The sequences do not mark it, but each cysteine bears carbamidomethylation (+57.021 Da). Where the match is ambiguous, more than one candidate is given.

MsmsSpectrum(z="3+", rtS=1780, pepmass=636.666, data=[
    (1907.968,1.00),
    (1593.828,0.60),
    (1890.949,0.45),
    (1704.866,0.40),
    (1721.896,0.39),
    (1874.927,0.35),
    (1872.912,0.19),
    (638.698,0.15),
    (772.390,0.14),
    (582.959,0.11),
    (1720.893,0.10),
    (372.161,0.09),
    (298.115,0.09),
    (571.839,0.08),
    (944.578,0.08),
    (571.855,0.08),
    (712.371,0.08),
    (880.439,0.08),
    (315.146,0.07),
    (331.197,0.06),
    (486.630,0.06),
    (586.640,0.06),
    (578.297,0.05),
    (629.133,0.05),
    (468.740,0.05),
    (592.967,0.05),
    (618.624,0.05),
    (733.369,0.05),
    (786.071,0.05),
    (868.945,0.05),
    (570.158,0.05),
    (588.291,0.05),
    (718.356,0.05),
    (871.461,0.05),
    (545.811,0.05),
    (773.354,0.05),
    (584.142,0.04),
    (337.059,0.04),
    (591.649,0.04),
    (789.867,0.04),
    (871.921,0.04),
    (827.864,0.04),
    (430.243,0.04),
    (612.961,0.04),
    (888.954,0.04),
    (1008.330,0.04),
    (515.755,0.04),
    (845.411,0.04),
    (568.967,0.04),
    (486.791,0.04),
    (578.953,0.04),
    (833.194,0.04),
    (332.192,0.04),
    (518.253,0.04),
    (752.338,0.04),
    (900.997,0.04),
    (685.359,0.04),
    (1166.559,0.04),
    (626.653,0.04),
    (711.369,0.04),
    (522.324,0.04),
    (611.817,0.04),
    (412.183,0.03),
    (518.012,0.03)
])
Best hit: WQGLLTYTRRDGEGQK
Chance of being right: 0.90
Molecular formula: C83H130N26O26
Theoretical neutral mass: 1906.9650 Da
Backbone bonds with an ion: 6 of 15
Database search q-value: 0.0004
Species: Caulobacter vibrioides
Ions assigned:
parent+: 1907.968
y14+: 1593.828
y15-NH3+: 1704.866
y15+: 1721.896
b3+: 372.161
b2-NH3+: 298.115
y12++: 712.371
b2+: 315.146
b7-NH3+: 845.411
y3+: 332.192
y5+: 518.253

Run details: The sample originates from Caulobacter vibrioides NA1000. Sample details: strain: NA1000; material: whole cells. Proteins were digested with trypsin. MS used: timsTOF Pro.